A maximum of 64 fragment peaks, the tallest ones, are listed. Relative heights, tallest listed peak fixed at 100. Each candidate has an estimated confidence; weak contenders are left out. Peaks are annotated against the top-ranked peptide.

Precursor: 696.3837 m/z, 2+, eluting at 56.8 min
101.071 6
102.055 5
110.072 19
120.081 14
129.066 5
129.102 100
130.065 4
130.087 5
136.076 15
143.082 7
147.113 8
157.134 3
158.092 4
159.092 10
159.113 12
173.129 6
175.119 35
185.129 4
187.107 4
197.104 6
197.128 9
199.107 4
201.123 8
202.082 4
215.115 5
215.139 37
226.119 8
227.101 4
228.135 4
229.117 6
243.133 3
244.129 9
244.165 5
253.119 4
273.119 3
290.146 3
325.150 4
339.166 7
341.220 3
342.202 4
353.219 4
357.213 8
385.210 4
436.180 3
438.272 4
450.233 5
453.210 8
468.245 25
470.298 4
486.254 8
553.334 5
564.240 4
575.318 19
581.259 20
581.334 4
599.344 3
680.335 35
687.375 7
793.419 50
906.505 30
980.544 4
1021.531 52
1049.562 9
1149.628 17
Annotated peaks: y1 +R at 175.119, y2 +D at 290.146, y3 +Y at 453.210, y5 +VQ at 680.335, y6 +L at 793.419, y7 +I at 906.505, y8 +D at 1021.531, y9 +K at 1149.628, y9^2 at 575.318, b2 +EI at 243.133, b4 +KD at 486.254, b5 +I at 599.344, y1-NH3 at 158.092, y2-NH3 at 273.119, y3-NH3 at 436.180, y4-NH3 at 564.240, b3-H2O at 353.219, b4-H2O at 468.245, b5-H2O at 581.334, a1 at 102.055, a2 at 215.139, p-H2O^2 at 687.375, internal DI-CO at 201.123, internal VQ at 228.135, internal DI at 229.117, internal KD at 244.129, internal LVQ at 341.220, internal DIL at 342.202, internal IKD at 357.213, internal IKDI at 470.298, imm(Q) at 101.071, imm(Y) at 136.076
Call: EIKDILVQYDR
Assignment confidence: 0.99
Formula: C62H102N16O20; Bond coverage: 8 of 10; Source protein: Small ribosomal subunit protein uS9 (RpS16, Q9W237); Residues: 109-119; Taxon: Drosophila melanogaster; Observed mass: 1390.753 Da

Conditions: Derived from Drosophila melanogaster. Proteolytic enzyme: trypsin. The mass spectrometer used was Q Exactive, with HCD as the fragmentation method.